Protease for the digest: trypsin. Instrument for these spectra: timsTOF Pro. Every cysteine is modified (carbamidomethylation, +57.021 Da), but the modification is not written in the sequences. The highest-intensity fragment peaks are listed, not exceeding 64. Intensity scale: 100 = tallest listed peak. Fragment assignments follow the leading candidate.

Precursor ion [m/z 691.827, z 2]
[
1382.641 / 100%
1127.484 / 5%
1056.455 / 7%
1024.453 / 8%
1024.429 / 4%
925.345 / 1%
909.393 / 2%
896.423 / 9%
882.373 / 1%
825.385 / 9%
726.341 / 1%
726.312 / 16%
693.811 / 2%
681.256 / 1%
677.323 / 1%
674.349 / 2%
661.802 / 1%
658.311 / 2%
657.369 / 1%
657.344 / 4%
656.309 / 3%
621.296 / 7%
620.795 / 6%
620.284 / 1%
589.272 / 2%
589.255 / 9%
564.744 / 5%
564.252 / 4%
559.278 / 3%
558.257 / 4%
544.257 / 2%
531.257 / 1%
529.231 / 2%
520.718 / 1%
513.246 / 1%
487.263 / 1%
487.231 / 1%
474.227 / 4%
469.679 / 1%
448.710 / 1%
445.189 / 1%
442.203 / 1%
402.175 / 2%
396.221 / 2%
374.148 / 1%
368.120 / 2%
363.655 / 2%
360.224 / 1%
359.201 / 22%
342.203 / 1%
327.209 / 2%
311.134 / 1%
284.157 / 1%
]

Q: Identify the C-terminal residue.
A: Arginine, i.e. R.

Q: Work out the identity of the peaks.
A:
y3: 359.20
y6++: 363.66
int HDD: 368.12
y8++: 448.71
y4: 474.23
b5: 487.23
y10++: 564.25
y5: 589.26
y11++: 620.80
y11++ iso1: 621.30
y12++: 656.31
b7: 657.34
y6: 726.31
y7: 825.39
y8: 896.42
b10: 1024.45
y9: 1056.46
y10: 1127.48
parent: 1382.64

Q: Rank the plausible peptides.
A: AALACAVHDDPSR (confidence 99%)

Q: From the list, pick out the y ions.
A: y3, y4, y5, y6, y7, y8, y9, y10, y11 and y12.

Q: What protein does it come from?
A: Tetratricopeptide repeat family protein (CCNA_00141, A0A0H3C4K3), residues 26 to 38.

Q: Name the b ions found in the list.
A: b5, b7 and b10.